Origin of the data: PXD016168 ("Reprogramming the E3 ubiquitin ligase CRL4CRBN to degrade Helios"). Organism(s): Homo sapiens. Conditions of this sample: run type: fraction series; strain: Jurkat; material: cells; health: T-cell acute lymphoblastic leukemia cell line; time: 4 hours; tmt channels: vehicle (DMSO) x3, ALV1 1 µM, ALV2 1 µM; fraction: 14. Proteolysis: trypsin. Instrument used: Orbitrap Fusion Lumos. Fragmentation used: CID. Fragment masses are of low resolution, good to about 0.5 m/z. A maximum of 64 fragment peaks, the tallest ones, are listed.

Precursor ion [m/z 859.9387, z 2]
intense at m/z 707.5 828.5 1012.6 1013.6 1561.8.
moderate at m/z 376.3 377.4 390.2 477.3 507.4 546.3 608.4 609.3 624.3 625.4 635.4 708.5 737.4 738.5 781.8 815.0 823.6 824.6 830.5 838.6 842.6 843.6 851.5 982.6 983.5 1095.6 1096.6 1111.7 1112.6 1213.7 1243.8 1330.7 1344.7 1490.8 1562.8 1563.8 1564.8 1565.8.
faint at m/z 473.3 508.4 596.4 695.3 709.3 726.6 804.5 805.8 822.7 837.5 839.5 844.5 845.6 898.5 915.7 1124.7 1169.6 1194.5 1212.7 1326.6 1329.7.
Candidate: [TMT6plex]-C[Carbamidomethyl]SFLC[Carbamidomethyl]DVTMK[TMT6plex]
Reliability: very strong
Runners-up: none
Formula: C68[13C]8H125N15[15N]2O21S3
Cleavages seen: 8 of 9
Protein match: Inhibitor of Bruton tyrosine kinase (IBTK, Q9P2D0)
Location: 764-773
Stretches of unproven order: C5-D6
Fragment matches:
y1	376.3
b1	390.2
b2	477.3
y2	507.4
a3	596.4
y3	608.4
b3	624.3
y4	707.5
y4+i	708.5
b4	737.4
y5-H2O	804.5
y6	982.6
b6	1012.6
y7	1095.6
b8-H2O	1194.5
b8	1212.7
y9	1329.7